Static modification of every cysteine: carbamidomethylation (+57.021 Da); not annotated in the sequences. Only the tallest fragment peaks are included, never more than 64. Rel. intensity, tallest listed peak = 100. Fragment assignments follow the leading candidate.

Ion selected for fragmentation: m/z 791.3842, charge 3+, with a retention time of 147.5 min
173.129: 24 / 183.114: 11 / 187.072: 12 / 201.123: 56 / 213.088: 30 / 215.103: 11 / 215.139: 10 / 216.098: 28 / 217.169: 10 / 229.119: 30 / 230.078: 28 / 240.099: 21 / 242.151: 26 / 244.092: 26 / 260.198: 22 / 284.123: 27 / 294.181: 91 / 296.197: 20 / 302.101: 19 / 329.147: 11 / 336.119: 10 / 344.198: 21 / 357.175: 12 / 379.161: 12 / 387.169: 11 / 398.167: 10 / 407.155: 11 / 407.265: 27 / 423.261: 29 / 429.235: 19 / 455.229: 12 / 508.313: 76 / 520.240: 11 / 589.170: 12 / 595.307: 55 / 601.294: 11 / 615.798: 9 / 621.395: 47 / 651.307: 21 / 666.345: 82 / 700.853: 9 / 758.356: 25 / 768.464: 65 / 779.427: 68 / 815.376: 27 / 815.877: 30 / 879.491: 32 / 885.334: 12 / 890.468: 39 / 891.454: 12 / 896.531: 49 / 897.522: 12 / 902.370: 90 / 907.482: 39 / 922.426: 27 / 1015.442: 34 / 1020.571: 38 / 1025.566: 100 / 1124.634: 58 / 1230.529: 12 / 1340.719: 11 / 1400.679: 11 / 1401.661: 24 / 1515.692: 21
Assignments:
ion	m/z
a2	173.129
b2-H2O	183.114
b2	201.123
internal-LT	215.139
internal-SQ	216.098
internal-LD	229.119
internal-DN	230.078
y2	294.181
b3-H2O	296.197
internal-QVE	357.175
y3	407.265
b4	429.235
y4	508.313
y5	621.395
y6	768.464
y7-NH3	879.491
y7	896.531
b8	902.370
y8	1025.566
y9	1124.634
Sequence: LSLDEDNDMSQVEQFLTIFK (confidence 99%)
Molecular formula: C104H162N24O37S
Theoretical neutral mass: 2371.1253 Da
Error: +2.3 ppm
Cleavages seen: 11 of 19
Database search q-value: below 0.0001
Protein match: Aminotransferase (SMU_841, Q8DUR2)
Precursor neutral mass: 2371.131 Da

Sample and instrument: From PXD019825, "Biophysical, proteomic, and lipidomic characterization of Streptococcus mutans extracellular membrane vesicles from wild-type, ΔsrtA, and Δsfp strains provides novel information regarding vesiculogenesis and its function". The sample originates from Streptococcus mutans serotype C. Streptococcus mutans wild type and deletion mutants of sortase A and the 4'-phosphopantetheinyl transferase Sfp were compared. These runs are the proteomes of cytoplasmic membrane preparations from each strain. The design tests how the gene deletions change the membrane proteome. Sample details: material: cytoplasmic membrane; medium: Terleckyj defined medium; genotype: sfp deletion. The digest was prepared with trypsin. The peptides were measured on Q Exactive HF.